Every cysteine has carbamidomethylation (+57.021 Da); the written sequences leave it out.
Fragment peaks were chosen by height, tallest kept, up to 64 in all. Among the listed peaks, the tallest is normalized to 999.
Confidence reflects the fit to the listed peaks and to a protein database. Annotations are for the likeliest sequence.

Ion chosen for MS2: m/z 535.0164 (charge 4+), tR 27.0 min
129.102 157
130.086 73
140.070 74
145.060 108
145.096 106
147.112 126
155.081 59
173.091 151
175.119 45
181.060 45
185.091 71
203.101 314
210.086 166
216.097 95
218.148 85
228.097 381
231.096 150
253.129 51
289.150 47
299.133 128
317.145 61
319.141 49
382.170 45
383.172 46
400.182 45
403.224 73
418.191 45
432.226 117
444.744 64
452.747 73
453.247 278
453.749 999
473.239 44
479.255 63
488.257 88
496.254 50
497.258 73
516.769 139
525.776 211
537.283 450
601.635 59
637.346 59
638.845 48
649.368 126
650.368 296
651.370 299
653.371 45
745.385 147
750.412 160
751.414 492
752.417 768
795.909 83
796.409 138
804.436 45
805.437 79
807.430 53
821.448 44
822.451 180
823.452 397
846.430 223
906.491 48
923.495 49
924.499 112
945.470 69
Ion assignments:
- y(1), 175.12
- a(2), 203.10
- b(2), 231.10
- y(7)++, 473.24
- y(12)+++, 497.26
- y(8)++, 537.28
- y(10)++, 637.35
- y(5), 653.37
- y(12)++, 745.39
- y(13)++, 795.91
- y(13)++ isotope, 796.41
- y(14)++, 846.43
- y(7), 945.47
Best candidate: TESQTTSESLKYEHELVR
How sure: 99%
Also possible: none
Calculated monoisotopic mass: 2136.0335 Da | Error: +1.4 ppm | Protein: HoloCentric chromosome binding Protein (hcp-1, O76447) | Organism: Caenorhabditis elegans

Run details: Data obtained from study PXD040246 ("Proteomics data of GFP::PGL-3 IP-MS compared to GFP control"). This one is from Caenorhabditis elegans. Experimental condition: material: embryos; treatment: heat stress (26 °C); extract: GFP-Trap immunoprecipitation. Protease: trypsin. Mass spectrometer: Orbitrap Exploris 480. Fragmentation method: HCD.